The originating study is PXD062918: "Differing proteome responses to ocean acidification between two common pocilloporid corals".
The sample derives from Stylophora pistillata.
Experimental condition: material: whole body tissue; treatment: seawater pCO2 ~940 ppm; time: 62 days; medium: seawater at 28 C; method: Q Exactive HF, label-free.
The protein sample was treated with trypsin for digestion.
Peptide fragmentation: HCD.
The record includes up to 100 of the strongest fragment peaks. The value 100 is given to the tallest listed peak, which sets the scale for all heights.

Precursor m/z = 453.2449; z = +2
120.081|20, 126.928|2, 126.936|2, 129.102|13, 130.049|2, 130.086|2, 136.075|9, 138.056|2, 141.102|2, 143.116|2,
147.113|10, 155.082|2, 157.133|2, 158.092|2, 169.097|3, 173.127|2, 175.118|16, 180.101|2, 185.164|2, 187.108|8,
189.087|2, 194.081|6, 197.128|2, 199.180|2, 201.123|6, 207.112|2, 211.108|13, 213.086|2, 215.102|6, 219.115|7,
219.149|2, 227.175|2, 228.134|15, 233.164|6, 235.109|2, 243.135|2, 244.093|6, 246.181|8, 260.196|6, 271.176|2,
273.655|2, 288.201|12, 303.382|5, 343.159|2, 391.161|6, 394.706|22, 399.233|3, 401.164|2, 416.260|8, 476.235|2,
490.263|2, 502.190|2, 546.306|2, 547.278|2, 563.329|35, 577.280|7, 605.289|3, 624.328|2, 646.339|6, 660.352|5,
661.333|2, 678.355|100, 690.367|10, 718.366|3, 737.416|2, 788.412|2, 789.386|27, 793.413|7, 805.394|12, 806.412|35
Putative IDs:
1) VQDFQIR (prob. 99%)
Formula: C40H64N12O12; Monoisotopic mass: 904.4767 Da; Precursor error: -1.6 ppm; Cleavages seen: 6 of 6; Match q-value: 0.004; Protein match: Dysferlin (DYSF, A0A2B4S6K7); Position in protein: 188-194; Protein's organism: Stylophora pistillata
Explained peaks: 678.355 (y5), 563.329 (y4), 806.412 (y6), 789.386 (y6-NH3), 394.706 (y6-H2O^2+), 120.081 (F immonium), 175.118 (y1), 228.134 (b2), 211.108 (b2-NH3), 288.201 (y2), 416.260 (y3), 244.093 (internal QD), 391.161 (internal QDF), 399.233 (y3-NH3), 343.159 (b3), 661.333 (y5-NH3), 273.655 (y4-NH3^2+), 271.176 (y2-NH3), 546.306 (y4-NH3), 158.092 (y1-NH3)